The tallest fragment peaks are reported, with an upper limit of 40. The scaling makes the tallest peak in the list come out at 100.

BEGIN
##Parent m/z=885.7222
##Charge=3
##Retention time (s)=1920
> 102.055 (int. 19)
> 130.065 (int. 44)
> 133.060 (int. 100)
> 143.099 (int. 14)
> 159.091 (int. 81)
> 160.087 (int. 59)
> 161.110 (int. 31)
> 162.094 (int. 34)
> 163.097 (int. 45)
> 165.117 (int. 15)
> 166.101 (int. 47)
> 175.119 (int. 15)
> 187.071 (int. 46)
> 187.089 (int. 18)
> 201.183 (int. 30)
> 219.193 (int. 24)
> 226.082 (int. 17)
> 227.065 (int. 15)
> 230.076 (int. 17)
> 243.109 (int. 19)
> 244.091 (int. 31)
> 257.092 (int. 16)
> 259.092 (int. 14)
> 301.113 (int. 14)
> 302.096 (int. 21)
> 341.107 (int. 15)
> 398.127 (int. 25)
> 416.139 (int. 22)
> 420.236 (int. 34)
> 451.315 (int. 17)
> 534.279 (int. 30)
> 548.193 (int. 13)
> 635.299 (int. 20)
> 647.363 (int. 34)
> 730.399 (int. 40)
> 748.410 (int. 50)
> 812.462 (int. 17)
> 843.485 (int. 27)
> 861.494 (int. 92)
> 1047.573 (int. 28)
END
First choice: (+304.21)-DNLTLWTSENQADEGEGGDGEN
Certainty: 0.90
Elemental formula: C101[13C]7H163N30[15N]O47
Precursor error: -2.8 ppm
Explained intensity: 58%
Cleavages seen: 8 of 21
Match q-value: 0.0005
Protein's organism: Acanthochromis polyacanthus
Observed mass: 2654.145 Da
Fragment annotation: 133.06 = y1; 861.49 = b5; 159.09 = imm W; 748.41 = b4; 187.07 = internal AD; 730.40 = b4-H2O; 420.24 = b1; 647.36 = b3; 244.09 = y2-H2O; 534.28 = b2; 1047.57 = b6; 843.49 = b5-H2O; 416.14 = y4-H2O; 302.10 = y3-NH3; 243.11 = internal NQ; 102.06 = imm E; 230.08 = internal GGD; 301.11 = y3-H2O; 548.19 = y6

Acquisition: The sample was sourced from Acanthochromis polyacanthus. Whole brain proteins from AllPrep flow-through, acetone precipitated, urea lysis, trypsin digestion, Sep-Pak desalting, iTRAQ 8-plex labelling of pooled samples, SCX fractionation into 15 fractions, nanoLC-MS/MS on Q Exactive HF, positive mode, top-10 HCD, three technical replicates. The sample: material: whole brain; time: juvenile, 5 weeks old; extract: protein, tryptic peptides, SCX fractionated; mixed channels: control and elevated CO2 (short-term, long-term, inter-generational) for sensitive and tolerant parental phenotypes. Digested with trypsin. The measurements were made on Q Exactive HF.